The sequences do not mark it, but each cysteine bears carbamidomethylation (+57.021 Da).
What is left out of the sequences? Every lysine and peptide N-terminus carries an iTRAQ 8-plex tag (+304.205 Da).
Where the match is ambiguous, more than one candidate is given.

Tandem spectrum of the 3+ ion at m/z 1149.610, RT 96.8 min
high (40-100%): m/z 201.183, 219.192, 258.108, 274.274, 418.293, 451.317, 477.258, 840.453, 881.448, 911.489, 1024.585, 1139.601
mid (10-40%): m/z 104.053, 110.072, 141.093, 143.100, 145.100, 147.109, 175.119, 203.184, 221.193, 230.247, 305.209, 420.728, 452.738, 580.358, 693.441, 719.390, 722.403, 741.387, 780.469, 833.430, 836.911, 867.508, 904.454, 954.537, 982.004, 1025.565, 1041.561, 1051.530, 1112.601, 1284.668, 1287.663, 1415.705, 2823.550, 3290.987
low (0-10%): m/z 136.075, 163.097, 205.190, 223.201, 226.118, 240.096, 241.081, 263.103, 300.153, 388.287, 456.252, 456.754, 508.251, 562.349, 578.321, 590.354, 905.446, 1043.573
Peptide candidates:
1) GDLENAFLNLVQCIQNKPLYFADR (confidence 0.90)
Modifications: only the fixed ones
Formula: C141[13C]14H244N40[15N]2O44S
Explained intensity: 14%
Backbone bonds with an ion: 9 of 23
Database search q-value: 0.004
Protein match: Annexin A2 (ANXA2, P07355)
Species: Homo sapiens
Observed mass: 3445.808 Da
Residues the ladder does not order: G1-D2, L8-K17, P18-Y20, F21-D23
Fragment annotation: 477.26 [b2+], 881.45 [y7+], 175.12 [y1+], 1051.53 [b7+], 833.43 [b5+], 904.45 [b6+], 719.39 [b4+], 562.35 [a3+], 508.25 [y4+], 136.08 [Imm-Y], 590.35 [b3+]

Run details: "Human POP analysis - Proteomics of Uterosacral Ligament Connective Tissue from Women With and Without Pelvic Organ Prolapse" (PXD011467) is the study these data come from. The sample originates from Homo sapiens. Experimental condition: material: uterosacral ligament connective tissue. Protein cleavage by trypsin. Which instrument? Q Exactive.